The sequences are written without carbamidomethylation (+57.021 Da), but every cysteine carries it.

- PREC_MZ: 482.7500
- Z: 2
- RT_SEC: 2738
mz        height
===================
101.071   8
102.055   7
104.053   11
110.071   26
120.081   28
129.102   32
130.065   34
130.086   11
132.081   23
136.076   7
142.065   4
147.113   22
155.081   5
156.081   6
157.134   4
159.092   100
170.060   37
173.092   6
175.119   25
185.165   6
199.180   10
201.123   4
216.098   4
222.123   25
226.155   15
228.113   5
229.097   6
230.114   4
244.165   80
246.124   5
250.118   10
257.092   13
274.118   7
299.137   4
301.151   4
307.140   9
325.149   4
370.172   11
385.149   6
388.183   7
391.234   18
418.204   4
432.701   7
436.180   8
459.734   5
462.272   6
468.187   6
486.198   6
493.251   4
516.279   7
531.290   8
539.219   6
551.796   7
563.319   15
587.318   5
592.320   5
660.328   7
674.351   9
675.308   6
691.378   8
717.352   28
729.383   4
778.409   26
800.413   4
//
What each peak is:
- y1 +K, 147.113
- y2 +P, 244.165
- y3 +F, 391.234
- y4 +A, 462.272
- y5 +T, 563.319
- y6 +Q, 691.378
- y7 +S, 778.409
- b2 +WS, 274.118
- y1-H2O, 129.102
- y1-NH3, 130.086
- y2-H2O, 226.155
- y6-NH3, 674.351
- b3-NH3, 385.149
- b4-NH3, 486.198
- a2, 246.124
- TA-H2O internal, 155.081
- TA internal, 173.092
- SQ internal, 216.098
- QT internal, 230.114
- QTA internal, 301.151
- SQTA internal, 388.183
- imm(Q), 101.071
- imm(F), 120.081
- imm(W), 159.092
Top hit: WSQTAFPK
Confidence: 99%
Competing matches: none
Elemental formula: C46H65N11O12 | Calculated mass: 963.4814 Da | Precursor error: +4.2 ppm | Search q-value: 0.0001 | Residues the ladder does not order: none

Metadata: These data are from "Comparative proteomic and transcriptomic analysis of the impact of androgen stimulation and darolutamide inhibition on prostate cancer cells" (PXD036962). This sample is of Homo sapiens origin. Sample details: strain: VCaP; material: prostate cancer cell line. The proteins underwent trypsin digestion. Mass spectrometer Q Exactive Plus, fragmentation HCD.